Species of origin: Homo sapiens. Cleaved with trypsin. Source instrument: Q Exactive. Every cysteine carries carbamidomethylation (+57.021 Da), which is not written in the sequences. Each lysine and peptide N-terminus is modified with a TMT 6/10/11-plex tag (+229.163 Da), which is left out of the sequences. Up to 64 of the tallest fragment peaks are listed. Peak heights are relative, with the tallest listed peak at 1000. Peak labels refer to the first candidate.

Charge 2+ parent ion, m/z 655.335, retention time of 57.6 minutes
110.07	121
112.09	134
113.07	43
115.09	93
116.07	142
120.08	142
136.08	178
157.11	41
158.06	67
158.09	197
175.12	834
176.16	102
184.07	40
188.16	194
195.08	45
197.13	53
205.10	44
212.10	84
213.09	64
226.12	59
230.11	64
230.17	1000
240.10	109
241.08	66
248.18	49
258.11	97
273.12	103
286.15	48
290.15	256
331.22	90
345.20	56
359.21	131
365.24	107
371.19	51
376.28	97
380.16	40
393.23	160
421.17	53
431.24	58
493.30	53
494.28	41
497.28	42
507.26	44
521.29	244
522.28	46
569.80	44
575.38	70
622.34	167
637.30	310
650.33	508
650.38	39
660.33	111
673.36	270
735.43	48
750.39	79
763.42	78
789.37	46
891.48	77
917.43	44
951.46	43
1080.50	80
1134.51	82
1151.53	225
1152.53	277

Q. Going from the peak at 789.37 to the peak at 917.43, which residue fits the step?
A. The residue matching the gap of 128.06 is glutamine (Q), residue mass 128.06.

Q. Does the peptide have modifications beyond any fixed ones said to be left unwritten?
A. None to report.

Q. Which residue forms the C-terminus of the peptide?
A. R (arginine).

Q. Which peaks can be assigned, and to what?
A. y1 +R 175.12, y2 +D 290.15, y5 +IQE 660.33, y6 +E 789.37, y7 +Q 917.43, b1 +Y 393.23, b2 +Q 521.29, b3 +E 650.33, b4 +I 763.42, b5 +Q 891.48, y1-18 157.11, y1-17 158.09, y2-17 273.12, a1 365.24, a2 493.30, a3 622.34, a4 735.43, int QEI 371.19, immonium R-17 112.09, immonium Y 136.08, whole tag 230.17

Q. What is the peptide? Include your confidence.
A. YQEIQEDR
ID confidence: firm
Close rivals: n/a

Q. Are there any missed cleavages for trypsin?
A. No site was missed.

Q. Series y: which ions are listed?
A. y1, y2, y5, y6 and y7.